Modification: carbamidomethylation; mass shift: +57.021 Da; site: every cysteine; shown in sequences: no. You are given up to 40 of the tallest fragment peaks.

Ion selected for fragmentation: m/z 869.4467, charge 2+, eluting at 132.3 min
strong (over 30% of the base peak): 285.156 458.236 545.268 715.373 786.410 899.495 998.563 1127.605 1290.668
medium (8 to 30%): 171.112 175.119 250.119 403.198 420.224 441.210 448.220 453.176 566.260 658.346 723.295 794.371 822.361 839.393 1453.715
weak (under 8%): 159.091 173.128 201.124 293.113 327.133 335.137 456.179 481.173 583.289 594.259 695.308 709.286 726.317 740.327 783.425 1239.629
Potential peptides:
  LGNYYEVLAGLSPGER	very high, 99%
Modified residues: none | Elemental formula: C78H120N20O25 | Explained intensity: 87% | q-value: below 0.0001 | Protein match: Acriflavin resistance protein AcrE (acrE, O66917) | Species: Aquifex aeolicus
Peak identities: 715.373: y7, 786.410: y8, 899.495: y9, 1290.668: y12, 1127.605: y11, 998.563: y10, 545.268: y5, 285.156: b3, 458.236: y4, 420.224: a4, 658.346: y6, 175.119: y1, 448.220: b4, 839.393: b7, 723.295: b6-17, 441.210: y4-17, 822.361: b7-17, 171.112: b2, 335.137: int. GNY, 740.327: b6, 173.128: int. LS-28, 456.179: int. YYE, 201.124: int. LS, 594.259: b5-17, 293.113: int. YE, 327.133: int. YY

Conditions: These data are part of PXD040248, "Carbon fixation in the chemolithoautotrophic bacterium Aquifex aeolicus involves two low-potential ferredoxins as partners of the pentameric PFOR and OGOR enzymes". Derived from Aquifex aeolicus. Conditions of this sample: strain: VF5; material: cells; medium: SME mineral medium with thiosulfate under H2/CO2; time: late exponential phase; extract: total protein extract (5% SDS), S-Trap digestion. The protease used was trypsin. Mass spectrometer Q Exactive, fragmentation HCD.